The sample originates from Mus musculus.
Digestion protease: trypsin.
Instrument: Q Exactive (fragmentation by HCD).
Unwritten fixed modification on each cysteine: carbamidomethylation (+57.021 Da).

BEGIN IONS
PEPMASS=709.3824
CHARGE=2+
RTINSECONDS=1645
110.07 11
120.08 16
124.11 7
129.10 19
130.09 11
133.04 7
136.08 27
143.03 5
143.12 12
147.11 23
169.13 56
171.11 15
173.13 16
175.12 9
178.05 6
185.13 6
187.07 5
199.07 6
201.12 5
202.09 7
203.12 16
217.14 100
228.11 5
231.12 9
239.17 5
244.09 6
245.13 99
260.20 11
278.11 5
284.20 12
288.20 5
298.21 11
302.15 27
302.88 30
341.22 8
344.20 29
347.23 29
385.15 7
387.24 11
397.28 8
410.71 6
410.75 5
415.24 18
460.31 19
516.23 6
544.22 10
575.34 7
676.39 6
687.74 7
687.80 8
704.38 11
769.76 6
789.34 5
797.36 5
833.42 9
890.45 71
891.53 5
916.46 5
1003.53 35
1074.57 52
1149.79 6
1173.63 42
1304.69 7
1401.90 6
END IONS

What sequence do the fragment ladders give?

From precursor m/z 709.3824 and charge 2+, the neutral mass comes to 1416.750 Da.

y series from the C-terminal end, starting value H2O + H+ (19.018):
y1 147.11: +128.09 = K
y2 260.20: +113.09 = L/I
y3 347.23: +87.03 = S
y4 460.31: +113.08 = L/I
y5 575.34: +115.03 = D
y6 704.38: +129.04 = E
y7 833.42: +129.04 = E
y8 890.45: +57.03 = G
y9 1003.53: +113.08 = L/I
y10 1074.57: +71.04 = A
y11 1173.63: +99.06 = V
From the end of the y ladder to the whole peptide (MH+): 244.13 = a gap that could be F + P, or L/I + M

b series, N-terminal end first, starting from the mass of a proton (1.007):
b2 245.13: +244.12 = a gap that could be F + P, or L/I + M
b3 344.20: +99.07 = V
b4 415.24: +71.04 = A

The steps fix (244.12 Da)VALGEEDLSLK, where a mass stands for residues that they leave open. Each L may be isoleucine.

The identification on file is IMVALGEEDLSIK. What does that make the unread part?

IM accounts for the 244.12 gap (calc. 244.125).
Whole peptide: calculated 1416.753 Da, measured 1416.750.

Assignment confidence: 99%
What each peak is:
- y1-H2O, 129.10
- y1-NH3, 130.09
- internal VA-CO, 143.12
- y1, 147.11
- internal VA, 171.11
- internal LS-CO, 173.13
- internal AL, 185.13
- internal GE, 187.07
- internal LS, 201.12
- internal MV-CO, 203.12
- a2, 217.14
- internal MV, 231.12
- b2, 245.13
- y2, 260.20
- internal VAL, 284.20
- internal MVA, 302.15
- internal VALG, 341.22
- b3, 344.20
- y3, 347.23
- a4, 387.24
- b4, 415.24
- y4, 460.31
- y5, 575.34
- y6, 704.38
- y7, 833.42
- y8, 890.45
- y9, 1003.53
- y10, 1074.57
- y11, 1173.63